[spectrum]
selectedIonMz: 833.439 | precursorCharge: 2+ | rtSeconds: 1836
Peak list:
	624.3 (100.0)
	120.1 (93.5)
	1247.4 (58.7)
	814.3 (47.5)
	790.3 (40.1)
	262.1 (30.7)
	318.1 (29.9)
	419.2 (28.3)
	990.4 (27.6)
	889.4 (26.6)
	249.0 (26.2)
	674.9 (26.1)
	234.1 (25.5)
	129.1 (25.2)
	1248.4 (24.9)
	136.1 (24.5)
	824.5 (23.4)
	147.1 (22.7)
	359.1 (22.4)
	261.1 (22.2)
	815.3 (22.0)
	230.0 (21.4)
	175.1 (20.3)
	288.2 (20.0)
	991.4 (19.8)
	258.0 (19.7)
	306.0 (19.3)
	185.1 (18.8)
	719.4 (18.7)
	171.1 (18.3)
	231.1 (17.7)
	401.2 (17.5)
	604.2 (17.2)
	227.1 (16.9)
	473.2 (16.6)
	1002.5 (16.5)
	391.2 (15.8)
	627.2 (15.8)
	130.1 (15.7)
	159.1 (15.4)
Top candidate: LGFTPC(cam)TVSVMNLVK (confidence 99%)
Modifications: carbamidomethylation on C6 | Explained intensity: 58% | Bond coverage: 10 of 14 | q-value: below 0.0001 | Protein match: Hat-trick, isoform D (htk, Q9VWP5) | Measured neutral mass: 1664.863 Da | Order not shown by the fragments: L1-G2, P5-C6, S9-V10, L13-V14
Explained peaks: y1 +K 147.1; y3 +LV 359.1; y4 +N 473.2; y5 +M 604.2; y7 +SV 790.3; y8 +V 889.4; y9 +T 990.4; y11 +PC(cam) 1247.4; y11^2+ 624.3; y12^2+ +T 674.9; b2 +LG 171.1; b3 +F 318.1; b4 +T 419.2; b4-H2O 401.2; a4 391.2; precursor-H2O^2+ 824.5; imm. F 120.1; y9 M+1 991.4; y11 M+1 1248.4

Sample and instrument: Species listed for the study: Drosophila melanogaster and Homo sapiens. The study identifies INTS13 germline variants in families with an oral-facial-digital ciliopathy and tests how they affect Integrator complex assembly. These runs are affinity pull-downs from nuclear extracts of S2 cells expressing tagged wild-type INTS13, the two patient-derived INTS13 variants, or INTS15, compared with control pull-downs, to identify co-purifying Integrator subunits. Sample details: strain: S2. Enzymatic digestion was performed using trypsin. The instrument used was Orbitrap Fusion. Fragment masses are of low resolution, good to about 0.5 m/z.